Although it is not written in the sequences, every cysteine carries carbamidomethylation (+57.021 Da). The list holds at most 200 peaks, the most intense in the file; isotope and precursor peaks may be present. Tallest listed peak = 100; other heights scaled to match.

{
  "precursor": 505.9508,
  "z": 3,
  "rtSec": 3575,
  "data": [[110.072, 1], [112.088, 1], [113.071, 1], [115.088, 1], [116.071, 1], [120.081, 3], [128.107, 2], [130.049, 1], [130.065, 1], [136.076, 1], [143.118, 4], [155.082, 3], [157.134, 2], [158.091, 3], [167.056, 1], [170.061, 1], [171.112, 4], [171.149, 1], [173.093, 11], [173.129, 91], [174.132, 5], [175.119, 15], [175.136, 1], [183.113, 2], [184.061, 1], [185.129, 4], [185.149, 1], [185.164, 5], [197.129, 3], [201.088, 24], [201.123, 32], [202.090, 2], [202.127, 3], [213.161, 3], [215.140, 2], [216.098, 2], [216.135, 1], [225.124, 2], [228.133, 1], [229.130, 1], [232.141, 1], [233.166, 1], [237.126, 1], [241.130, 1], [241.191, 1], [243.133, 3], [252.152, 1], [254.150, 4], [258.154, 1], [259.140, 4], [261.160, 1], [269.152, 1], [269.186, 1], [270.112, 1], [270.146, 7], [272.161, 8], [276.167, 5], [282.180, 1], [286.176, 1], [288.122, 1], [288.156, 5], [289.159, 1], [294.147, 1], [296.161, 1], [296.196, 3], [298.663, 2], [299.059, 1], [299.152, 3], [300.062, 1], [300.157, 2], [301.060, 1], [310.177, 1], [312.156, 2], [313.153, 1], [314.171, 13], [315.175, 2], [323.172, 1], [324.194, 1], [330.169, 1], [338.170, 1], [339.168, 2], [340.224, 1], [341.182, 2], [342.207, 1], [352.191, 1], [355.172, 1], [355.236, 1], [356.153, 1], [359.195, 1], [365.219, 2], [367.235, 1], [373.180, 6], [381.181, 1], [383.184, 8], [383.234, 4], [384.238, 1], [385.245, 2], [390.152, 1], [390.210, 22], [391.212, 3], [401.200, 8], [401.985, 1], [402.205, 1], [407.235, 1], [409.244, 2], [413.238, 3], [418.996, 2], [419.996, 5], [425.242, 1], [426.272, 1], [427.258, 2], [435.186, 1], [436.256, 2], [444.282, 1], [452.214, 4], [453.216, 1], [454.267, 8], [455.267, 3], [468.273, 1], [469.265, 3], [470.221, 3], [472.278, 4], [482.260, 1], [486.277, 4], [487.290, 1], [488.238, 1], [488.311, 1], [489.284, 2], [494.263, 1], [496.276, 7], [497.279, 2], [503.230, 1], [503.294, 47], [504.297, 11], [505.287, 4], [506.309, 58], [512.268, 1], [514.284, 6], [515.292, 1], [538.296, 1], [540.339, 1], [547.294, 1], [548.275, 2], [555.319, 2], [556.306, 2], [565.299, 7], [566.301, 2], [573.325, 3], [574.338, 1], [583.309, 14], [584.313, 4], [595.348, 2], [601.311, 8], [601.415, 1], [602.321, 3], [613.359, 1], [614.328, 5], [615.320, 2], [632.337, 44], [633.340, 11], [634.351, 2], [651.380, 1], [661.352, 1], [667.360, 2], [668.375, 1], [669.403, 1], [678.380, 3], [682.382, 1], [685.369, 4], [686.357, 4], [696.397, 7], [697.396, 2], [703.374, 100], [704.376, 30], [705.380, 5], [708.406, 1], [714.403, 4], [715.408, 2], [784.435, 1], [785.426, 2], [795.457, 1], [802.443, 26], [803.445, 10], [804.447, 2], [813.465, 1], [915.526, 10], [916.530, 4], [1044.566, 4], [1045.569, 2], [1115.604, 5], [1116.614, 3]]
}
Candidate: SLSLAELVAELNTR
Confidence: 0.99
Close rivals: none
Modified residues: none; Formula: C65H114N18O23; Bonds covered: 12 of 13; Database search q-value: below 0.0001; Source protein: Argininosuccinate synthase (argG, Q0RFB2); Residues: 233-246; Taxon: Frankia alni; Neutral mass: 1514.831 Da; Order not fixed by the main ion series: S1-L2
Peaks accounted for: 175.119 [y1] | 276.167 [y2] | 390.210 [y3] | 503.294 [y4] | 252.152 [y4^2+] | 632.337 [y5] | 703.374 [y6] | 352.191 [y6^2+] | 802.443 [y7] | 915.526 [y8] | 1044.566 [y9] | 1115.604 [y10] | 201.123 [b2] | 288.156 [b3] | 472.278 [b5] | 714.403 [b7] | 813.465 [b8] | 158.091 [y1-NH3] | 258.154 [y2-H2O] | 259.140 [y2-NH3] | 373.180 [y3-NH3] | 614.328 [y5-H2O] | 685.369 [y6-H2O] | 784.435 [y7-H2O] | 183.113 [b2-H2O] | 270.146 [b3-H2O] | 454.267 [b5-H2O] | 583.309 [b6-H2O] | 696.397 [b7-H2O] | 795.457 [b8-H2O] | 173.129 [a2] | 444.282 [a5] | 143.118 [internal-VA-CO] | 157.134 [internal-LA-CO] | 171.112 [internal-VA] | 173.093 [internal-AE-CO] | 185.129 [internal-LA] | 185.164 [internal-LV-CO] | 201.088 [internal-AE] | 213.161 [internal-LV] | 215.140 [internal-EL-CO] | 216.098 [internal-NT] | 225.124 [internal-EL-H2O] | 228.133 [internal-LN] | 243.133 [internal-EL] | 254.150 [internal-SLA-H2O] | 272.161 [internal-SLA] | 296.161 [internal-LAE-H2O] | 300.157 [internal-VAE] | 314.171 [internal-LAE] | 385.245 [internal-LSLA] | 413.238 [internal-AELV] | 427.258 [internal-LAEL] | 112.088 [immonium R-NH3] | 174.132 [a2 isotope] | 175.136 [a2 2nd isotope] | 202.090 [internal-AE isotope] | 202.127 [b2 isotope] | 289.159 [b3 isotope] | 315.175 [internal-LAE isotope] | 391.212 [y3 isotope] | 455.267 [b5-H2O isotope] | 504.297 [y4 isotope] | 584.313 [b6-H2O isotope] | 633.340 [y5 isotope] | 697.396 [b7-H2O isotope] | 704.376 [y6 isotope] | 705.380 [y6 2nd isotope] | 715.408 [b7 isotope] | 803.445 [y7 isotope] | 804.447 [y7 2nd isotope] | 916.530 [y8 isotope] | 1045.569 [y9 isotope] | 1116.614 [y10 isotope]

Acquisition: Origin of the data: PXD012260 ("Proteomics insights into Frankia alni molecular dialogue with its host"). Organism of origin: Frankia alni ACN14a. Recorded for this sample: strain: ACN14a. Digestion was done with trypsin. Instrument for these spectra: Q Exactive.